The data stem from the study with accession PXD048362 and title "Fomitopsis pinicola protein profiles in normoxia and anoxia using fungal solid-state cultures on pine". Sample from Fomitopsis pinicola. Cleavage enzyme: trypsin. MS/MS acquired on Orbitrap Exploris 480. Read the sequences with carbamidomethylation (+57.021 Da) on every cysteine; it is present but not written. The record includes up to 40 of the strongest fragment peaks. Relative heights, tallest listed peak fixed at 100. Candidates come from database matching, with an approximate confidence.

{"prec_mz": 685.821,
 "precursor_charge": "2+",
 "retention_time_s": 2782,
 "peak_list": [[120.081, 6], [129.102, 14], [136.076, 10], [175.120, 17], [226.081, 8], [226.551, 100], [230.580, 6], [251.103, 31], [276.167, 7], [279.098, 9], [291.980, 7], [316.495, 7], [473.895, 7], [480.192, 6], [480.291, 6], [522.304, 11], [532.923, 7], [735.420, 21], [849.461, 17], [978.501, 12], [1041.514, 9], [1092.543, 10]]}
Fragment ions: 120.081 -> imm. F; 136.076 -> imm. Y; 175.120 -> y1; 251.103 -> a2; 276.167 -> y2; 279.098 -> b2; 522.304 -> y4; 735.420 -> y7; 849.461 -> y8; 978.501 -> y9; 1092.543 -> y10
Interpretation: DYNENGGVFVTR - 0.99
Modifications: none | Formula: C59H87N17O21 | Theoretical neutral mass: 1369.6262 Da | Cleavages seen: 7 of 11 | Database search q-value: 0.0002 | Observed mass: 1369.627 Da | Residues whose order the peaks leave open: D1-Y2, G6-V8, F9-V10